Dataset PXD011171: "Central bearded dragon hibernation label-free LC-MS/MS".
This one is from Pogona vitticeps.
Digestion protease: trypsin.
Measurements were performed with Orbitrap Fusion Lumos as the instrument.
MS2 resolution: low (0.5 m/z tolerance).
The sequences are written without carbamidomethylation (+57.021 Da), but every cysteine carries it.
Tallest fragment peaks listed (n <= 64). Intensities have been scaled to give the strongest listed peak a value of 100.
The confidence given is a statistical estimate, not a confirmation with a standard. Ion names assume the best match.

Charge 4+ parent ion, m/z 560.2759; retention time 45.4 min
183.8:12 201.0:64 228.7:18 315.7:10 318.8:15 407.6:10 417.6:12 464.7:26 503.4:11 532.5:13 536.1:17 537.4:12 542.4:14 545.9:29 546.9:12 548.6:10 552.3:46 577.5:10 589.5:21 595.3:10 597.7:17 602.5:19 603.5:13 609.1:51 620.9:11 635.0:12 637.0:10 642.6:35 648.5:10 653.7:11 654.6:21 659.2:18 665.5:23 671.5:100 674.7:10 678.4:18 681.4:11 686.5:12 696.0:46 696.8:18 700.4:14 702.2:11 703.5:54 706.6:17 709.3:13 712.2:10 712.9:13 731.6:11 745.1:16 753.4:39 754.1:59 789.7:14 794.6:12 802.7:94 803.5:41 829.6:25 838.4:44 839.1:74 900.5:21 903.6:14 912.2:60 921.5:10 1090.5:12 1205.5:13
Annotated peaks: 417.6 (y3), 532.5 (y4), 589.5 (y5), 703.5 (y6), 802.7 (y7), 1090.5 (y9), 545.9 (y9^2), 1205.5 (y10), 696.0 (y12^2), 464.7 (y12^3), 753.4 (y13^2), 838.4 (y15^2), 912.2 (y16^2), 686.5 (y6-NH3), 803.5 (y7 13C)
Top hit: NLSTFAVDGKDCKVNGDIER (confident)
Mods: only the fixed ones
Calculated mass: 2237.0746 Da
Precursor mass error: -0.1 ppm
Cleavages seen: 11 of 19
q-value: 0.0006
Protein: Glutamine amidotransferase-like class 1 domain-containing protein 3, mitochondrial (GATD3, A0ABM5FY16)
Residues: 140-159
Measured neutral mass: 2237.074 Da